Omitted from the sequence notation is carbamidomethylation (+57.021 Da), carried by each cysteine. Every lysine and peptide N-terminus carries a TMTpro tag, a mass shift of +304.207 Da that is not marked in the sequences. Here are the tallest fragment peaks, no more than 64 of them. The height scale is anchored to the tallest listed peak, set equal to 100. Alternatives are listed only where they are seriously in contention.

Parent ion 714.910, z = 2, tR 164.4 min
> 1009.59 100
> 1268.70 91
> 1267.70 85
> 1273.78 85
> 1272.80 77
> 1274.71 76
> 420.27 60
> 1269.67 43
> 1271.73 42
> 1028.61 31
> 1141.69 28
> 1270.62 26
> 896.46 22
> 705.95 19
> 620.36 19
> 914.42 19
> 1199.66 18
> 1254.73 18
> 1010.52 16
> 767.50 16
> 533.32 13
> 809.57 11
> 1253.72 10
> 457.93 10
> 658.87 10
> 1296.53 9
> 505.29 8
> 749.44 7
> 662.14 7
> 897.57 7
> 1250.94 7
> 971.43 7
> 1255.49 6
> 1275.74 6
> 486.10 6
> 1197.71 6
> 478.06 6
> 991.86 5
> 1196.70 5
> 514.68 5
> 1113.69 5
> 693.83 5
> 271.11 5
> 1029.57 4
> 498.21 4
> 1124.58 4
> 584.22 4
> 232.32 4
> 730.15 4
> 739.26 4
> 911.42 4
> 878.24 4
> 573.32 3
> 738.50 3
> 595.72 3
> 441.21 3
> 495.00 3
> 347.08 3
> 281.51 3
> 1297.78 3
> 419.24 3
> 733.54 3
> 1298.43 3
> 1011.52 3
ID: DLSFFGGLLR, probability 0.99
Modifications: only the fixed ones | Formula: C61[13C]7H106N14[15N]2O17 | Monoisotopic mass: 1427.8097 Da | Explained intensity: 36% | Bonds covered: 9 of 9 | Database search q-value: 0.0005 | Protein match: Prolyl 3-hydroxylase 1 (P3H1, Q32P28) | Protein's organism: Homo sapiens | Measured neutral mass: 1427.805 Da
Assignments:
> 1009.59 100 <y(9)>
> 1268.70 91 <?>
> 1267.70 85 <?>
> 1273.78 85 <?>
> 1272.80 77 <?>
> 1274.71 76 <?>
> 420.27 60 <b(1)>
> 1269.67 43 <?>
> 1271.73 42 <?>
> 1028.61 31 <b(7)>
> 1141.69 28 <b(8)>
> 1270.62 26 <?>
> 896.46 22 <y(8)>
> 705.95 19 <p-H2O^2>
> 620.36 19 <b(3)>
> 914.42 19 <b(5)>
> 1199.66 18 <?>
> 1254.73 18 <b(9)>
> 1010.52 16 <?>
> 767.50 16 <b(4)>
> 533.32 13 <b(2)>
> 809.57 11 <y(7)>
> 1253.72 10 <?>
> 457.93 10 <?>
> 658.87 10 <?>
> 1296.53 9 <?>
> 505.29 8 <a(2) or y(9)^2>
> 749.44 7 <b(4)-H2O>
> 662.14 7 <?>
> 897.57 7 <y(8) 13C>
> 1250.94 7 <?>
> 971.43 7 <b(6)>
> 1255.49 6 <?>
> 1275.74 6 <?>
> 486.10 6 <?>
> 1197.71 6 <?>
> 478.06 6 <?>
> 991.86 5 <?>
> 1196.70 5 <?>
> 514.68 5 <?>
> 1113.69 5 <a(8)>
> 693.83 5 <?>
> 271.11 5 <y(2)-NH3>
> 1029.57 4 <b(7) 13C>
> 498.21 4 <?>
> 1124.58 4 <?>
> 584.22 4 <?>
> 232.32 4 <?>
> 730.15 4 <?>
> 739.26 4 <?>
> 911.42 4 <?>
> 878.24 4 <?>
> 573.32 3 <?>
> 738.50 3 <?>
> 595.72 3 <?>
> 441.21 3 <y(4)-NH3>
> 495.00 3 <?>
> 347.08 3 <?>
> 281.51 3 <?>
> 1297.78 3 <?>
> 419.24 3 <?>
> 733.54 3 <?>
> 1298.43 3 <?>
> 1011.52 3 <?>

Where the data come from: organism=Homo sapiens. The sample: strain: HEK293T; material: cell lysate, soluble fraction after heating; treatment: thermal gradient 42-62 °C (PISA); fraction: 3. Proteolysis was carried out with trypsin. The measurements used Orbitrap Eclipse as the mass spectrometer and CID for fragmentation. Fragment masses are of low resolution, good to about 0.5 m/z.